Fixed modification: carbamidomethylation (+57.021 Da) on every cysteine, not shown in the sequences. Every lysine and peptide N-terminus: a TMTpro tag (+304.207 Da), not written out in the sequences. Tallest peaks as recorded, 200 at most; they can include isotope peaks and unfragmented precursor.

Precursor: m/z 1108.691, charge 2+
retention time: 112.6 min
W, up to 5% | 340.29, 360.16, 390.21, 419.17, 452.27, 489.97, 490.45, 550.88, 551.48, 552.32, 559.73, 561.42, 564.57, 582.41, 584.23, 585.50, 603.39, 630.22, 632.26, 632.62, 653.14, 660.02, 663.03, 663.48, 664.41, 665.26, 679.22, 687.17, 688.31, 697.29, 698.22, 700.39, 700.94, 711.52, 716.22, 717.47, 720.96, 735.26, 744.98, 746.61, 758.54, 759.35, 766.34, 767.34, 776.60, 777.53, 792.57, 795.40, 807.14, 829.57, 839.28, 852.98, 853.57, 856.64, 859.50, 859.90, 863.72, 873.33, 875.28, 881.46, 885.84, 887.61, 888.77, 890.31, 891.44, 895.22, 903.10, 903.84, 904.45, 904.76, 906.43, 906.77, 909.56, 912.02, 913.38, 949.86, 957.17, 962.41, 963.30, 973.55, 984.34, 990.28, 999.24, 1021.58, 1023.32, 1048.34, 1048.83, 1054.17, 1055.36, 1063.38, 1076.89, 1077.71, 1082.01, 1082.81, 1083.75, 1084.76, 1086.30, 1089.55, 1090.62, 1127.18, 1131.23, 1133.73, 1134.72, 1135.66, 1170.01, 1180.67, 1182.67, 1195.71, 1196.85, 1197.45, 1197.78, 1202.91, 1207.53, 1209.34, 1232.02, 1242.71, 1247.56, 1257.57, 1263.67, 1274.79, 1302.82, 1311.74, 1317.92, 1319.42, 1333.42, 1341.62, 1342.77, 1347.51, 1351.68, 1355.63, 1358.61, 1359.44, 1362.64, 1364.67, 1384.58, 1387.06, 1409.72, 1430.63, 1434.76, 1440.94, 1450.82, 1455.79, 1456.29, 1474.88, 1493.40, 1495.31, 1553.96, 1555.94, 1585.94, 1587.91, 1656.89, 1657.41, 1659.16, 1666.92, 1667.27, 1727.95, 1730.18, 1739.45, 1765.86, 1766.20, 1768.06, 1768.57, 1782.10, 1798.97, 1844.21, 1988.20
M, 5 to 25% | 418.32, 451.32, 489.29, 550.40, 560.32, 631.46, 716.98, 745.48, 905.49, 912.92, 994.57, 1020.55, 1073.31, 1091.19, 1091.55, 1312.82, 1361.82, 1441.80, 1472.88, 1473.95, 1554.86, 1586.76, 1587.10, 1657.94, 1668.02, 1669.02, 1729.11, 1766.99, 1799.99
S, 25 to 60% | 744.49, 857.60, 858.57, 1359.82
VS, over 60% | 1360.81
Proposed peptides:
- LAAALLPEIDELIVK, 99%
Elemental formula: C91[13C]14H180N18[15N]4O28 | Calculated mass: 2215.3689 Da | Matched intensity: 30% | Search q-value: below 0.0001 | Protein match: Dihydrofolate reductase (KY5_1569, A0A291Q527) | Location: 142-156 | Organism: Streptomyces formicae | Measured neutral mass: 2215.367 Da | Order not shown by the fragments: P7-E8
Explained peaks: y1 (451.32), y2 (550.40), y3 (663.48), y4 (776.60), y5 (905.49), y6 (1020.55), y9 (1359.82), y10 (1472.88), y11 (1585.94), b1 (418.32), b2 (489.29), b3 (560.32), b4 (631.46), b5 (744.49), b6 (857.60), b8 (1083.75), b10 (1311.74), b12 (1553.96), b13 (1666.92), b14 (1766.20), y5-H2O (887.61), y9-NH3 (1342.77), a6 (829.57), b1 iso1 (419.17), y1 iso1 (452.27), b3 iso1 (561.42), y4 iso1 (777.53), y6 iso1 (1021.58)

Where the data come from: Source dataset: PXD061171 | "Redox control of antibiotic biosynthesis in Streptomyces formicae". Sample source (organism): Streptomyces formicae. Conditions of this sample: material: whole-cell biomass; medium: SFM agar; time: 5 days growth. For digestion, trypsin was used. Peptides were fragmented with CID and the spectra were recorded on Orbitrap Eclipse. Fragment tolerance: 0.5 m/z.